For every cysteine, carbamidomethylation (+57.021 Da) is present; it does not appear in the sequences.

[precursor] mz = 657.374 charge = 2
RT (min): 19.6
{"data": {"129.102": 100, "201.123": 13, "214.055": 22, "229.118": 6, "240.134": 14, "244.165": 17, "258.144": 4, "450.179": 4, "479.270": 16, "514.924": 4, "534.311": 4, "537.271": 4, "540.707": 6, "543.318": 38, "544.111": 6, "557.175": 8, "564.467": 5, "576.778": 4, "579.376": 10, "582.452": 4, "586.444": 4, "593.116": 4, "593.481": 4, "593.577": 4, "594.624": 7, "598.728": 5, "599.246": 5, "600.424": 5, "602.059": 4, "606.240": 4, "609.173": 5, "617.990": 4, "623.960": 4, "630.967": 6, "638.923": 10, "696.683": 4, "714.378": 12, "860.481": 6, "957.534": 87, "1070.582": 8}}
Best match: VEKPSVQSSKPK
How sure: good, 90%
Modified residues: none; Elemental formula: C57H100N16O19; Monoisotopic mass: 1312.7351 Da; Share of listed intensity explained: 65%; Backbone bonds with an ion: 4 of 11; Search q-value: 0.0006; Protein match: Microtubule-associated protein 6 (Map6, Q7TSJ2); Taxon: Mus musculus; Precursor neutral mass: 1312.733 Da
Peak identities: 129.102: y1-H2O, 201.123: a2, 229.118: b2, 240.134: EK-H2O internal, 244.165: y2, 258.144: EK internal, 479.270: y9++, 534.311: y10-H2O++, 543.318: y10++, 860.481: y8, 957.534: y9, 1070.582: b10

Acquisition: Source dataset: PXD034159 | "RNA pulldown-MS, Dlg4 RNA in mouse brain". The sample was prepared from Mus musculus. Experimental condition: material: brain lysate; extract: RNA pulldown eluate (biotin elution). Proteolytic enzyme: trypsin. Tandem mass spectra were obtained on Q Exactive HF.